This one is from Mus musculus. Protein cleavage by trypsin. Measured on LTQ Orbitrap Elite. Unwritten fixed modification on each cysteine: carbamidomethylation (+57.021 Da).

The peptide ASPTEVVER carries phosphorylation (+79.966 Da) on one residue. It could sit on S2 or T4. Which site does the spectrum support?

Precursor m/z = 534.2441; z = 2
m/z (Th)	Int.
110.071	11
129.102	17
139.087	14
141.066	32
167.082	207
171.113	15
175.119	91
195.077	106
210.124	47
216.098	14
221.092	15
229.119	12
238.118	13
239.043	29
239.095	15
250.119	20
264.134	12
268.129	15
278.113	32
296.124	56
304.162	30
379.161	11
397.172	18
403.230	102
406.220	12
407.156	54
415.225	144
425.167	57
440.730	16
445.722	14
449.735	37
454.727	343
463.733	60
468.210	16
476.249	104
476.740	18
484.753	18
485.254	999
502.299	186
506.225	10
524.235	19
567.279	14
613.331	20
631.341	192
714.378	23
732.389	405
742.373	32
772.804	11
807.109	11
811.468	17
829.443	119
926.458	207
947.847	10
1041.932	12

A fit to y7(2+) at 415.225, y6 at 732.389 and y7 at 829.443 is obtained with S2 and not with T4. Modified at S2: AS[Phospho]PTEVVER.

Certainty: 99%
Assigned peaks:
ion	m/z
y1	175.119
y2	304.162
y3	403.230
y4	502.299
y5	631.341
y6	732.389
y7	829.443
y7(2+)	415.225
b2	239.043
y5-H2O	613.331
y6-H2O	714.378
y7-H2O(2+)	406.220
y8-H3PO4(2+)	449.735
b2-H3PO4	141.066
b3-H3PO4	238.118
b5-H3PO4	468.210
b6-H3PO4	567.279
p-H3PO4(2+)	485.254
internal EV	229.119